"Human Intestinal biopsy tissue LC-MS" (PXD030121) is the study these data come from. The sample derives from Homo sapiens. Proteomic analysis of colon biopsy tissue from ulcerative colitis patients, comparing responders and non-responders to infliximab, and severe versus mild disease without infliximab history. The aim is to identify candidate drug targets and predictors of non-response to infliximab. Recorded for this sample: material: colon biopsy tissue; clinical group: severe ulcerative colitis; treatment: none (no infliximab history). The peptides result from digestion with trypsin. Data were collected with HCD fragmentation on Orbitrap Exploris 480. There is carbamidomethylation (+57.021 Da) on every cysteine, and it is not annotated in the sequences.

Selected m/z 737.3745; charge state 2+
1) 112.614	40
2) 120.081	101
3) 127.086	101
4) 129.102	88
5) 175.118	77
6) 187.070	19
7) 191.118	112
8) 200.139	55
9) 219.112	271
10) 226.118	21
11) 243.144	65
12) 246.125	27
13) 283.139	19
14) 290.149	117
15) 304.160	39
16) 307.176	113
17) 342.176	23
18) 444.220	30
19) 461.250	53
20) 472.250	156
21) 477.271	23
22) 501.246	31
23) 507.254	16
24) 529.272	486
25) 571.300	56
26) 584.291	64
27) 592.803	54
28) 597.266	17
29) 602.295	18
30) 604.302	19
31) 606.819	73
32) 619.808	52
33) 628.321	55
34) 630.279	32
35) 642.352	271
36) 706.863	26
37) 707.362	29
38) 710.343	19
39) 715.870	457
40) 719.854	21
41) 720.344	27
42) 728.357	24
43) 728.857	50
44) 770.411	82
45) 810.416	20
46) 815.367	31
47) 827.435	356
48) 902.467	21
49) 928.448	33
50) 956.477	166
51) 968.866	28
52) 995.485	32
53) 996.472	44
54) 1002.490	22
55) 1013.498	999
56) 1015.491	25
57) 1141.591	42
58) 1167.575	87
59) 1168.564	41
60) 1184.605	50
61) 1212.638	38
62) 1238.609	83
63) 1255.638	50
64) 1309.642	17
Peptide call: FAAK(carb)GEGQLGPAER
Match confidence: 90%
Competing matches: none
Molecular formula: C63H100N20O21
Theoretical neutral mass: 1472.7372 Da
Error: -1.9 ppm
Bonds covered: 11 of 13
Protein: Elongation factor 2 (EEF2, P13639)
Organism: Homo sapiens
Observed mass: 1472.734 Da
Peak assignments: 175.118 is y1+ | 304.160 is y2+ | 472.250 is y4+ | 529.272 is y5+ | 642.352 is y6+ | 770.411 is y7+ | 827.435 is y8+ | 956.477 is y9+ | 1013.498 is y10+ | 507.254 is y10++ | 1184.605 is y11+ | 592.803 is y11++ | 1255.638 is y12+ | 628.321 is y12++ | 219.112 is b2+ | 290.149 is b3+ | 461.250 is b4+ | 1002.490 is b10+ | 810.416 is y8-NH3+ | 995.485 is y10-H2O+ | 996.472 is y10-NH3+ | 1167.575 is y11-NH3+ | 584.291 is y11-NH3++ | 1238.609 is y12-NH3+ | 619.808 is y12-NH3++ | 1309.642 is y13-NH3+ | 444.220 is b4-NH3+ | 501.246 is b5-NH3+ | 815.367 is b8-NH3+ | 928.448 is b9-NH3+ | 191.118 is a2+ | 728.857 is prec-NH3++ | 187.070 is int GE | 226.118 is int GPA | 243.144 is int AK(carb) | 120.081 is immonium F